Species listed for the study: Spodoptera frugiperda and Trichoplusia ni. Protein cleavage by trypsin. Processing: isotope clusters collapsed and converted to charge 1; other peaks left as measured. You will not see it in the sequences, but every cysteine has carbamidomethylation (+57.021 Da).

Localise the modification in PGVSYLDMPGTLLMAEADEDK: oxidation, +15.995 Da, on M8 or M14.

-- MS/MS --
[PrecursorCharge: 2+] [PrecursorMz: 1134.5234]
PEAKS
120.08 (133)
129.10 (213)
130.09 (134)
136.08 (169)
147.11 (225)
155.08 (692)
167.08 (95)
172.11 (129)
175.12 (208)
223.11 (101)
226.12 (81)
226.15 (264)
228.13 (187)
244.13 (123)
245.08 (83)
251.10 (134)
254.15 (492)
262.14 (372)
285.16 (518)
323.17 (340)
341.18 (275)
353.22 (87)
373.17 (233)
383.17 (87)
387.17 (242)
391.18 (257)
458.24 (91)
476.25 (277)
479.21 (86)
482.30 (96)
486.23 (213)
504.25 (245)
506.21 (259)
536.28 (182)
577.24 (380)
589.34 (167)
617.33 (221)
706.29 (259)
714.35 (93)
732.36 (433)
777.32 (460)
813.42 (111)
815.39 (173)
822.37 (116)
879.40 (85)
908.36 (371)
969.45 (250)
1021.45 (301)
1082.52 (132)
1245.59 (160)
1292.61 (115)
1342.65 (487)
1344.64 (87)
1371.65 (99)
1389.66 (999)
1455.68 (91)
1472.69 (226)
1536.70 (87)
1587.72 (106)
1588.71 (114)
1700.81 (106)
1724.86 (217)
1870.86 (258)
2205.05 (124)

It sits on M8: PGVSYLDM(ox)PGTLLMAEADEDK. Take y8 at 908.36, y9 at 1021.45 and y13 at 1389.66: this evidence fits M8 and not M14.

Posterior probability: 0.99
Annotated peaks:
y13: 1389.66
b2: 155.08
b3: 254.15
y7: 777.32
b7: 732.36
y5: 577.24
y2: 262.14
y8: 908.36
b4-H2O: 323.17
y9: 1021.45
a5: 476.25
b4: 341.18
a3: 226.15
y4: 506.21
y6: 706.29
y3: 391.18
b5: 504.25
y3-H2O: 373.17
y14-CH4SO: 1472.69
y1: 147.11
b6: 617.33
y1-H2O: 129.10
b5-H2O: 486.23
b8-CH4SO: 815.39
immonium Y: 136.08
a6: 589.34
y1-NH3: 130.09
internal SY: 251.10
y2-H2O: 244.13
y12: 1292.61
y15-CH4SO isotope: 1588.71
y16-CH4SO: 1700.81
y15-CH4SO: 1587.72
internal SY-CO: 223.11
y13-H2O: 1371.65
internal PGTLL: 482.30
b7-H2O: 714.35
y14: 1536.70
internal SYLD: 479.21
b8: 879.40
internal DE: 245.08